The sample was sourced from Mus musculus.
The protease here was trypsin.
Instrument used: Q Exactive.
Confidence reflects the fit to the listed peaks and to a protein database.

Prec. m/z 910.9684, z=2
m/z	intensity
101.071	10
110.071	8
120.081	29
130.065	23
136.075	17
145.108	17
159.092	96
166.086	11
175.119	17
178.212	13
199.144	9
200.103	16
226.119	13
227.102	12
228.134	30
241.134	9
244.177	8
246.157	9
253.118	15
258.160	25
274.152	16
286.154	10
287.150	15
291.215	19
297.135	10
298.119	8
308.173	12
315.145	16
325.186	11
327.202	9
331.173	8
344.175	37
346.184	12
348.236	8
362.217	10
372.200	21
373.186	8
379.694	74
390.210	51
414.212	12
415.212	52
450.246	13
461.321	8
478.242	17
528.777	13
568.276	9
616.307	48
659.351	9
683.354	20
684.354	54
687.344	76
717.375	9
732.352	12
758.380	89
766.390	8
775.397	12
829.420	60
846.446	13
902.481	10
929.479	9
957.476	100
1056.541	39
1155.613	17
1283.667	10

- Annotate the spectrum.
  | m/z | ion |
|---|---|
| 166.086 | y1 |
| 253.118 | y2 |
| 390.210 | b3 |
| 616.307 | b5 |
| 687.344 | b6 |
| 758.380 | b7 |
| 829.420 | b8 |
| 957.476 | b9 |
| 1056.541 | b10 |
| 1155.613 | b11 |
| 1283.667 | b12 |
| 846.446 | y7-H2O |
| 372.200 | b3-H2O |
| 362.217 | a3 |
| 659.351 | a6 |
| 929.479 | a9 |
| 199.144 | int. VV |
| 200.103 | int. AQ |
| 227.102 | int. PE |
| 228.134 | int. QV |
| 258.160 | int. WV-CO |
| 286.154 | int. WV |
| 287.150 | int. QW-CO |
| 315.145 | int. QW |
| 327.202 | int. QVV |
| 373.186 | int. WVS |
| 414.212 | int. VQW |
| 568.276 | int. PEAAAQ |
| 101.071 | immonium Q |
| 120.081 | immonium F |
| 159.092 | immonium W |
| 145.108 | tag ion |

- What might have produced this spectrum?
  [iTRAQ4plex]-GSTPEAAAQVVQWVSF, confident

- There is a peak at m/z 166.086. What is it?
  mz=166.086; ion=y1; description=the last residue (F), charge 1+